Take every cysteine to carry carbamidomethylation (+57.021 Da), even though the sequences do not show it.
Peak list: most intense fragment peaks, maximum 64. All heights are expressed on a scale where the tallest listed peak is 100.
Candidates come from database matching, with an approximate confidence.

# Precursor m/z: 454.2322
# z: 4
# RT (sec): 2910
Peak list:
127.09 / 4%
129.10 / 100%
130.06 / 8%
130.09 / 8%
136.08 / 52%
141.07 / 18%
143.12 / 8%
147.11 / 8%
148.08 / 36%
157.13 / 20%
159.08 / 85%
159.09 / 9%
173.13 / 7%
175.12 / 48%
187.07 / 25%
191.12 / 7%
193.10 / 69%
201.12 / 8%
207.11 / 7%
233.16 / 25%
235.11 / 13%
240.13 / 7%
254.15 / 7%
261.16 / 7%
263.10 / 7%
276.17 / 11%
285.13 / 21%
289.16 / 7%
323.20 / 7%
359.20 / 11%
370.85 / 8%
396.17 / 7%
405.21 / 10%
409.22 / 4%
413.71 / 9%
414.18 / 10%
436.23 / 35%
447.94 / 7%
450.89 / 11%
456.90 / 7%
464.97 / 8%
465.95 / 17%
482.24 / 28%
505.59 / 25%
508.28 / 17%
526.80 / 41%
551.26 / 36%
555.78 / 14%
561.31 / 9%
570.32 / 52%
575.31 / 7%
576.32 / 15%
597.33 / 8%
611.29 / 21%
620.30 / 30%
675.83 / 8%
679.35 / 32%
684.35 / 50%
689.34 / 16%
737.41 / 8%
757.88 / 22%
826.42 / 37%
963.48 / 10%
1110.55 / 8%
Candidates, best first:
- DAIFKQ[Deamidated]FHFKDFNR | almost certain, 99%
Theoretical neutral mass: 1812.8948 Da | Intensity explained: 50% | Bond coverage: 12 of 13 | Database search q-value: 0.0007 | Protein: Pterin-4-alpha-carbinolamine dehydratase (PCBD1, P61457) | Taxon: Homo sapiens
Peak assignments:
- 159.08: a2
- 175.12: y1
- 187.07: b2
- 233.16: IF-CO internal
- 235.11: DF-CO internal
- 261.16: IF internal
- 263.10: DF internal
- 276.17: FK internal
- 285.13: FH internal
- 289.16: y2
- 370.85: y8+++
- 405.21: FKQ[Deamidated] internal
- 413.71: y6++
- 414.18: Q[Deamidated]FH internal
- 436.23: y3
- 482.24: y7++
- 505.59: y11+++
- 551.26: y4
- 555.78: y8++
- 611.29: y9-H2O++
- 620.30: y9++
- 675.83: y10-NH3++
- 679.35: y5
- 684.35: y10++
- 757.88: y11++
- 826.42: y6
- 963.48: y7
- 1110.55: y8

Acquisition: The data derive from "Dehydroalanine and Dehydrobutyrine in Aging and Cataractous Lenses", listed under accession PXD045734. Organism: Homo sapiens. The sample: material: lens fiber cells; extract: urea-insoluble fraction; lens region: cortex. Digestion was done with trypsin. The mass spectrometer used was Q Exactive, with HCD as the fragmentation method.